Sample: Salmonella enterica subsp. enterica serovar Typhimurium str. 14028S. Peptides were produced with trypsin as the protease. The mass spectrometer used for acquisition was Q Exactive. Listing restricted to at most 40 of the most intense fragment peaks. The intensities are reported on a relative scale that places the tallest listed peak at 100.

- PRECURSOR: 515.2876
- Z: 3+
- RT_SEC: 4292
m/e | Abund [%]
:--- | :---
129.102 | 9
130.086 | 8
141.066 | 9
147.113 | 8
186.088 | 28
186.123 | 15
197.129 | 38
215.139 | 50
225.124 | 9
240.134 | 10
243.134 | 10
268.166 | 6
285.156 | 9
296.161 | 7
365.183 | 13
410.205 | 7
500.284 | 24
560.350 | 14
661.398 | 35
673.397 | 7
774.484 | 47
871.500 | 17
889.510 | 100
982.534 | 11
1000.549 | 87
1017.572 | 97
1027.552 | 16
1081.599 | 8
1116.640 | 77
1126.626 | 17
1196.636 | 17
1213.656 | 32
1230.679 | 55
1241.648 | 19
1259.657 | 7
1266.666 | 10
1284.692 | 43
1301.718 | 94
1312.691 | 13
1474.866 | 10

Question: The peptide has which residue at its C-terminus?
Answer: K (lysine).

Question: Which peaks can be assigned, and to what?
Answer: y1 +K = 147.11, y5 = 560.35, y6 +T = 661.40, y7 +L = 774.48, y8 +D = 889.51, y9 +Q = 1017.57, y10 +V = 1116.64, y11 +N = 1230.68, y12 +A = 1301.72, b2 +EL = 243.13, y1-H2O = 129.10, y1-NH3 = 130.09, y8-H2O = 871.50, y9-NH3 = 1000.55, y9-H2O^2 = 500.28, y11-NH3 = 1213.66, y12-NH3 = 1284.69, b2-H2O = 225.12, b3-H2O = 296.16, b4-H2O = 410.21, a2 = 215.14, internal AN = 186.09, internal ANV = 285.16

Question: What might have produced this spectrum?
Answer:
- ELANVQDLTVRGTK [0.99]

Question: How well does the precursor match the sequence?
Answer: Expected m/z 515.2861; deviation +2.8 ppm.

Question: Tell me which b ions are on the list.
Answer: b2.

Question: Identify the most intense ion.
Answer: What appears at m/z 889.510 is y8, namely the last 8 residues (DLTVRGTK), charge 1+.

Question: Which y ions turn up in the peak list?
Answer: y1, y5, y6, y7, y8, y9, y10, y11 and y12.